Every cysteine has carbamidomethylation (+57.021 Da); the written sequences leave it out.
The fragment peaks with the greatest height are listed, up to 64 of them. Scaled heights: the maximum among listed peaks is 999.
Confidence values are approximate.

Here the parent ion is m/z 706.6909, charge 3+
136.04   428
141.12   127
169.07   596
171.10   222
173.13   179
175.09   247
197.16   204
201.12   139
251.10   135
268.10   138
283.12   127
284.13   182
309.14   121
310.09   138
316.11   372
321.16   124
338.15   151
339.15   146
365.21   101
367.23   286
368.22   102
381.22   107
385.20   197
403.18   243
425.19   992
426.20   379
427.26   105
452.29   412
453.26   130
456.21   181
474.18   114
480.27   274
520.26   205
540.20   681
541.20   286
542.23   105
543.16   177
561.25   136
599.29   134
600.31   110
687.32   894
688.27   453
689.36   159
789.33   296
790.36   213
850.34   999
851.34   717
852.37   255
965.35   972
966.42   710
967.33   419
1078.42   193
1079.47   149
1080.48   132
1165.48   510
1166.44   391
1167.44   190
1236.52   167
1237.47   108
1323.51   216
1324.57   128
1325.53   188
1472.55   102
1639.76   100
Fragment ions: 175.09 (y1); 338.15 (y2); 425.19 (y3); 540.20 (y4); 687.32 (y5); 850.34 (y6); 965.35 (y7); 1078.42 (y8); 1165.48 (y9); 1236.52 (y10); 1323.51 (y11); 171.10 (b2); 284.13 (b3); 381.22 (b4); 480.27 (b5); 321.16 (y2-17); 452.29 (a5); 136.04 (immonium Y); 426.20 (y3 13C); 541.20 (y4 13C); 688.27 (y5 13C); 966.42 (y7 13C); 1079.47 (y8 13C); 1166.44 (y9 13C); 1237.47 (y10 13C); 1324.57 (y11 13C)
Candidate peptides:
* LGLPVPAFSASLDYFDSYR: 99%
Elemental formula: C100H144N22O29 | Cleavages seen: 15 of 18 | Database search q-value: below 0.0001 | Source protein: 6-phosphogluconate dehydrogenase, decarboxylating (Tery_1834, Q114I4) | Location: 416-434 | Species: Trichodesmium erythraeum | Order taken from the database: L1-G2, P6-F8

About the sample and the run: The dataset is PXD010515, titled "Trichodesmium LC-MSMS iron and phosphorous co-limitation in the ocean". The sample originates from Trichodesmium erythraeum IMS101. Sample details: strain: IMS101. Protease for the digest: trypsin. Instrument used: Orbitrap Fusion. Fragment masses are of low resolution, good to about 0.5 m/z.